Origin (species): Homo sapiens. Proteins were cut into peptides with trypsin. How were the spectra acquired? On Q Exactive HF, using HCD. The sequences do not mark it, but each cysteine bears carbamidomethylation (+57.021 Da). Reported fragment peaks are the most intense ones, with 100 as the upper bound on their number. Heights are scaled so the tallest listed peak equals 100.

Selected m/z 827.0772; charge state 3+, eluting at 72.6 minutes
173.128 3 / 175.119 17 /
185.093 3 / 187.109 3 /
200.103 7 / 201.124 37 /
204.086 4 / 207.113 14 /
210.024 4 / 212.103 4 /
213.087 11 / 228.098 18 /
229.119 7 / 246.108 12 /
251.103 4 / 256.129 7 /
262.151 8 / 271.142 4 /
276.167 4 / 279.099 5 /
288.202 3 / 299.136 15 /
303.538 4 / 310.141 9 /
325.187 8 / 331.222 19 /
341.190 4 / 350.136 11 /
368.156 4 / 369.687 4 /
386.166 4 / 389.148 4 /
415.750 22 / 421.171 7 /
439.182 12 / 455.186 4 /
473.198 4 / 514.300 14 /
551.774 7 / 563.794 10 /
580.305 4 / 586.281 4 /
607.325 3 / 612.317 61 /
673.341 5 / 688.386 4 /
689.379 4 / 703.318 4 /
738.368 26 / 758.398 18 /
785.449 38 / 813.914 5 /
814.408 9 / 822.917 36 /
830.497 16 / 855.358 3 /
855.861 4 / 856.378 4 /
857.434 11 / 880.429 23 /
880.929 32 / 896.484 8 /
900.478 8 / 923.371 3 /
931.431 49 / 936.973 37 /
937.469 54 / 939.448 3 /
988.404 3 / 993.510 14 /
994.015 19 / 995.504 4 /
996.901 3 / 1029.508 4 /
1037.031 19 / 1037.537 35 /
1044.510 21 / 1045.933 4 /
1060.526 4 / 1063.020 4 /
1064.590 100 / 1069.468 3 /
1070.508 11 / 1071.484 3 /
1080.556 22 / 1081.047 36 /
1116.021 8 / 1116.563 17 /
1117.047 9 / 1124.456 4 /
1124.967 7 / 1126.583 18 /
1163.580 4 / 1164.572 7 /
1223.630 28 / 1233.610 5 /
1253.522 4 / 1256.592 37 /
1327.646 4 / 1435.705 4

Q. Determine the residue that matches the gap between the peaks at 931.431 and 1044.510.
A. Gap of 113.079 observed, consistent with residue mass 113.084 for leucine or isoleucine (L/I).

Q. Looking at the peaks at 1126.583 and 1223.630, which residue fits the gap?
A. The spacing comes out at 97.047. That corresponds to proline (P), residue mass 97.053.

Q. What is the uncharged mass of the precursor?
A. Taking the proton mass 1.00728 off the m/z and then multiplying by 3 gives 2478.210 Da.

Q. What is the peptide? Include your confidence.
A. GRSELCLDLPDPPEDPVALETR
Reliability: very high, 99%
Runners-up: none in contention

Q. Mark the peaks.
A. 175.119: y1+, 276.167: y2+, 310.141: internal PDP, 389.148: internal CLD, 439.182: internal DPPE, 563.794: y10++, 612.317: y11++, 703.318: b6+, 785.449: y7+, 900.478: y8+, 931.431: b8+, 1044.510: b9+, 1126.583: y10+, 1223.630: y11+, 1256.592: b11+, 1435.705: y13+

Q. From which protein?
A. KN motif and ankyrin repeat domain-containing protein 2 (KANK2, Q63ZY3), residues 244 to 265.